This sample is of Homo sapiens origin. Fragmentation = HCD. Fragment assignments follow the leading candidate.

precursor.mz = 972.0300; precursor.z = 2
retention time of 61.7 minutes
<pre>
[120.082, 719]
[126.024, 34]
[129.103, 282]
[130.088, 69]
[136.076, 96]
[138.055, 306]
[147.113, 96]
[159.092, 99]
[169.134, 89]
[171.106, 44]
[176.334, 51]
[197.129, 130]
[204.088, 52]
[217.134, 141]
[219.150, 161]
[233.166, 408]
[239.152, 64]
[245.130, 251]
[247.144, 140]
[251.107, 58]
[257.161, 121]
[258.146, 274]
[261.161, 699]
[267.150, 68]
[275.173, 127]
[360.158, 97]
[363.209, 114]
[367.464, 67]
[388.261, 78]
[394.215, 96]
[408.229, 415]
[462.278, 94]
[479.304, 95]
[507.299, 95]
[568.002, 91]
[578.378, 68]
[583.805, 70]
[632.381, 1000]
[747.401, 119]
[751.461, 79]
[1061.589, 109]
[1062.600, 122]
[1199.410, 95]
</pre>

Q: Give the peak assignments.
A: imm(F) at 120.082, y(1)-H2O at 129.103, y(1)-NH3 at 130.088, y(1) at 147.113, imm(W) at 159.092, int PF-CO at 217.134, int FV-CO at 219.150, a(2) at 233.166, int PF at 245.130, int FV at 247.144, y(2)-H2O at 257.161, y(2)-NH3 at 258.146, b(2) at 261.161, y(2) at 275.173, int DPF at 360.158, y(3) at 388.261, int FFV at 394.215, b(3) at 408.229, a(4) at 479.304, b(4) at 507.299, y(5) at 632.381, y(6) at 747.401, y(8) at 1061.589, y(8) 13C at 1062.600

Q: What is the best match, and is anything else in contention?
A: LFFVVFEWKDPFIQK
Probability: 99%

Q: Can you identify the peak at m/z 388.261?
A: m/z 388.261 = y(3); the last 3 residues (IQK), charge 1+.

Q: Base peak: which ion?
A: It is y(5) at m/z 632.381: the last 5 residues (PFIQK), charge 1+.